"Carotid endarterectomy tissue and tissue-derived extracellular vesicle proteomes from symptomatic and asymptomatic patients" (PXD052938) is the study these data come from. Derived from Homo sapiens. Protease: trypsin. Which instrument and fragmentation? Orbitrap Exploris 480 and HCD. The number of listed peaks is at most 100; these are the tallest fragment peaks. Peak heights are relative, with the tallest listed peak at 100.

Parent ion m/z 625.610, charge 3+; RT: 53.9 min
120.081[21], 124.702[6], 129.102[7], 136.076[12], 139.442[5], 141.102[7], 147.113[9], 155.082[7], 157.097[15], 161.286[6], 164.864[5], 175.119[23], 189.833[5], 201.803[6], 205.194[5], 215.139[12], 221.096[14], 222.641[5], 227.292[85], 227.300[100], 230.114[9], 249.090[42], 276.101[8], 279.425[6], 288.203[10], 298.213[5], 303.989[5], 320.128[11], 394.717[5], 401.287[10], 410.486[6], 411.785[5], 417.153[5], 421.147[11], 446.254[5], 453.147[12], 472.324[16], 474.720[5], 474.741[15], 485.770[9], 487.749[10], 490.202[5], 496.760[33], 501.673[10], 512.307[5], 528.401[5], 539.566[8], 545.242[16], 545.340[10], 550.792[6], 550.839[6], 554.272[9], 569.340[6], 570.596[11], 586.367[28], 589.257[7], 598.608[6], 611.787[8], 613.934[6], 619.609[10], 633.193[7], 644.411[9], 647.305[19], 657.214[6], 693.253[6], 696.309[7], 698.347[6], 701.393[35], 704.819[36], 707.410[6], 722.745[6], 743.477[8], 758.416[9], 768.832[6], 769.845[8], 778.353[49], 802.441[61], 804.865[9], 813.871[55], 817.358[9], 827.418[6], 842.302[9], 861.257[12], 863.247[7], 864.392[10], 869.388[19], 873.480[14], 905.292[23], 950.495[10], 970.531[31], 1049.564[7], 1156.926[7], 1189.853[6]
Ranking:
- M[Oxidation]TAFDADDPATDNALLR, carrying a sodium ion in place of a proton (+21.982 Da) at an undetermined site - 90%
From protein: Cadherin-13 (CDH13, P55290)
Observed mass: 1873.808 Da
Ions assigned:
802.441 → y7
813.871 → y15(2+)
778.353 → y14(2+)
249.090 → b2
704.819 → y13(2+)
701.393 → y6
970.531 → y9
586.367 → y5
175.119 → y1
905.292 → b8
120.081 → imm(F)
647.305 → y12(2+)
472.324 → y4
873.480 → y8
221.096 → a2
320.128 → b3
864.392 → y16(2+)
401.287 → y3
619.609 → precursor-H2O(3+)
288.203 → y2
554.272 → y10(2+)
804.865 → y15-H2O(2+)
485.770 → y9(2+)
611.787 → y11(2+)
769.845 → y14-NH3(2+)
696.309 → y13-NH3(2+)
569.340 → y5-NH3
298.213 → ALL internal